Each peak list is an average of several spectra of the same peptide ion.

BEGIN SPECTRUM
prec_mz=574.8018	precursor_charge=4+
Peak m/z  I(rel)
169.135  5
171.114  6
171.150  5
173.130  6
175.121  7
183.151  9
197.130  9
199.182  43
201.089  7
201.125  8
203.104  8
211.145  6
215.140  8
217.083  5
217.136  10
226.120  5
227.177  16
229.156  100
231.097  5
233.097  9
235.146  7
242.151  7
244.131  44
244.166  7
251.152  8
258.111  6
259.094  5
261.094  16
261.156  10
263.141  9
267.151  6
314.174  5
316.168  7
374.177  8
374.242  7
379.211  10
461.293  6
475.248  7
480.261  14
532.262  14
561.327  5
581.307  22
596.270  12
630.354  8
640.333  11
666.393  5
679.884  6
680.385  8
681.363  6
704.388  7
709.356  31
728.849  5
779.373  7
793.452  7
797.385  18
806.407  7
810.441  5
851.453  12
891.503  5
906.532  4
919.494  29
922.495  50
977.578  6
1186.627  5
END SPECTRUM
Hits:
  MELVLKDAQSALTVSETTFGR (very likely)
Calculated mass: 2295.1780 Da; Share of listed intensity explained: 15%; Bonds covered: 8 of 20; Stretches of unproven order: M1-E2, V4-A11, L12-V14, S15-E16, F19-G20
Peak annotations: 581.31 (y5), 797.39 (y7), 261.09 (b2), 480.26 (y4), 379.21 (y3), 233.10 (a2), 374.18 (b3), 779.37 (y7-H2O), 175.12 (y1), 1186.63 (b11)

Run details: Species sampled: Escherichia coli. The technique used to fragment the peptides was HCD.